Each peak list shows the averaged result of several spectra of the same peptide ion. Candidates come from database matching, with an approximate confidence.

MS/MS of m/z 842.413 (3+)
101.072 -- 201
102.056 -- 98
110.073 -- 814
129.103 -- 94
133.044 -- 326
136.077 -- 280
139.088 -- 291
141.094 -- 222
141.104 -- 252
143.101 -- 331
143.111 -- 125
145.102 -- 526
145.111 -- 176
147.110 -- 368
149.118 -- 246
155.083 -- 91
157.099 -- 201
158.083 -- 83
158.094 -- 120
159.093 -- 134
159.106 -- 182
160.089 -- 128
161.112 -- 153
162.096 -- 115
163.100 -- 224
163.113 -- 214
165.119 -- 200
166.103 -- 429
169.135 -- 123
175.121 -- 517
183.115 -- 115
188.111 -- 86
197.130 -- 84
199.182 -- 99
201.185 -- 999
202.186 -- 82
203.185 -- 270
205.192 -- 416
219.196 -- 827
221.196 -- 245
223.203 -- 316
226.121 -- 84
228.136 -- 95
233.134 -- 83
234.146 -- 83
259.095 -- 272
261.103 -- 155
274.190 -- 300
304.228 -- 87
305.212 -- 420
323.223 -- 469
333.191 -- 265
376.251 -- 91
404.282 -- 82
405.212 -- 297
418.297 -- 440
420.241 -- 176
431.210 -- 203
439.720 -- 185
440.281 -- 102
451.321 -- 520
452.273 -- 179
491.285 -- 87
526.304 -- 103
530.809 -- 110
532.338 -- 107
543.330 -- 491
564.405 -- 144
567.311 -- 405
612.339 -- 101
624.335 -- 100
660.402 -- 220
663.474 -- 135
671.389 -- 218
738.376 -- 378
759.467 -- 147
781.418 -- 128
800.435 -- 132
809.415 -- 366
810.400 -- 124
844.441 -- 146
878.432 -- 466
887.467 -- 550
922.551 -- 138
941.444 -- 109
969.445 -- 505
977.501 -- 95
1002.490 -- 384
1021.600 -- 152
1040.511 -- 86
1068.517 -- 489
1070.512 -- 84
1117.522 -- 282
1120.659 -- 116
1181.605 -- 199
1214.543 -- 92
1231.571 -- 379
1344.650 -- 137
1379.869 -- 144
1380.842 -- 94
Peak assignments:
175.121	y1 +R
333.191	y3 +GT
543.330	y5 +PI
671.389	y6 +Q
800.435	y7 +E
887.467	y8 +S
1002.490	y9 +N[+0.9840]
1117.522	y10 +N[+0.9840]
1231.571	y11 +N
1344.650	y12 +L
567.311	b2 +[+304.2054]-FD
624.335	b3 +G
738.376	b4 +N
809.415	b5 +A
969.445	b6 +C[+57.0215]
1068.517	b7 +V
1181.605	b8 +L
158.094	y1-17
526.304	y5-17
1214.543	y11-17
781.418	a5
941.444	a6
1040.511	a7
101.072	immonium Q
102.056	immonium E
133.044	immonium C(cam)
305.212	tag ion
Candidate sequences:
- [+304.2054]-FDGNAC[+57.0215]VLLNN[+0.9840]N[+0.9840]SEQPIGTR, 98%
Formula: C99[13C]7H169N30[15N]O38S
Backbone bonds with an ion: 16 of 19
Source protein: Large ribosomal subunit protein uL14 (rplN, P0ADY3)
Residues: 79-98
Organism: Escherichia coli
Order not shown by the fragments: F1-D2, P16-I17, G18-T19

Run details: organism=Escherichia coli. The fragmentation method was HCD.